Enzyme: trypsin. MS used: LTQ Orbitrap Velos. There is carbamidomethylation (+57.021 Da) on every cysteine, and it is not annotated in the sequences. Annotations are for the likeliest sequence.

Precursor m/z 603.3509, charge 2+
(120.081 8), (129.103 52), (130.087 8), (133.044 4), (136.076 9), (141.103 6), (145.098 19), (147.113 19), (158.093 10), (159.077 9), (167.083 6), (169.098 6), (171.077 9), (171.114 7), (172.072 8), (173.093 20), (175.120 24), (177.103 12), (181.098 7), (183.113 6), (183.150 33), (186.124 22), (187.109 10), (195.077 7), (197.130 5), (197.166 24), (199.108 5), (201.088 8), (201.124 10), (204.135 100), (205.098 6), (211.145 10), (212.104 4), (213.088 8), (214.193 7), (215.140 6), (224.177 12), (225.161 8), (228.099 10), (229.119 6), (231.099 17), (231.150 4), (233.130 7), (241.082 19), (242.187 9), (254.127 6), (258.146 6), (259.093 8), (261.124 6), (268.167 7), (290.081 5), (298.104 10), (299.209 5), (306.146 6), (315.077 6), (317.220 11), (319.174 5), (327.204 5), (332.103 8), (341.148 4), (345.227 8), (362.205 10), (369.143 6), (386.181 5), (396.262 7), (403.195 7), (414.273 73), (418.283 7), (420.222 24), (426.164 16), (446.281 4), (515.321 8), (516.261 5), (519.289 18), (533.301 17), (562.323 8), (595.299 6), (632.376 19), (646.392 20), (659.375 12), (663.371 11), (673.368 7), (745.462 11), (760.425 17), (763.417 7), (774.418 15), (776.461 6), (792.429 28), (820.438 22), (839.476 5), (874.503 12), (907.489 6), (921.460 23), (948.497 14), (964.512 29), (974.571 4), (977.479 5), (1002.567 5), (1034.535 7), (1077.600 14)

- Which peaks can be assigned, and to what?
  147.113 → y1 +K
204.135 → y2 +G
317.220 → y3 +I
414.273 → y4 +P
515.321 → y5 +T
659.375 → y7 +GS
760.425 → y8 +T
907.489 → y9 +F
964.512 → y10 +G
1077.600 → y11 +L
242.187 → b2 +KL
299.209 → b3 +G
446.281 → b4 +F
792.429 → b8
1002.567 → b10 +PI
129.103 → y1-H2O
130.087 → y1-NH3
186.124 → y2-H2O
187.109 → y2-NH3
396.262 → y4-H2O
224.177 → b2-H2O
225.161 → b2-NH3
673.368 → b7-H2O
774.418 → b8-H2O
214.193 → a2
418.283 → a4
974.571 → a10
268.167 → internal PIG
306.146 → internal GFT
120.081 → imm(F)

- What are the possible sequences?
  KLGFTGSTPIGK
ID confidence: secure
Also possible: none close